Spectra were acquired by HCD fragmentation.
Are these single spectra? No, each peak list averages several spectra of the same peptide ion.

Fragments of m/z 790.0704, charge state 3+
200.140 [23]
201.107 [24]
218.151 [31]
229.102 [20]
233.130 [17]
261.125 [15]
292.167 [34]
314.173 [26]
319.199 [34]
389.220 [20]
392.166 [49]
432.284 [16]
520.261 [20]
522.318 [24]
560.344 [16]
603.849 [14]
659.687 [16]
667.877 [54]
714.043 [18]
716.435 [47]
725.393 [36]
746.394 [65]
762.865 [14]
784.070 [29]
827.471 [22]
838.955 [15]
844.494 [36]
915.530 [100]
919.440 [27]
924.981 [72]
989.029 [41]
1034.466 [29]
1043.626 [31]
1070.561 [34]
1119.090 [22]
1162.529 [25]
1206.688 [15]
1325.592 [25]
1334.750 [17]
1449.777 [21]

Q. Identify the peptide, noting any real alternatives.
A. MPYKGDNIN[Deamidated]GAYKAQGVQLTAK [0.99]

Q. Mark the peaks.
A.
200.140,y2-H2O
201.107,a2
218.151,y2
229.102,b2
233.130,internal PY-CO
261.125,internal PY
292.167,internal YK
319.199,y3
389.220,internal PYK
392.166,b3
432.284,y4
520.261,b4
522.318,y10++
560.344,y5
603.849,y11++
659.687,y19+++
667.877,y13++
714.043,y20+++
716.435,y7
725.393,y14++
746.394,y21+++
762.865,b14++
784.070,precursor-H2O+++
827.471,y8-NH3
838.955,y16++
844.494,y8
915.530,y9
919.440,b8
924.981,y18++
989.029,y19++
1034.466,b9
1043.626,y10
1070.561,y20++
1119.090,y21++
1162.529,b11
1206.688,y11
1325.592,b12
1334.750,y13
1449.777,y14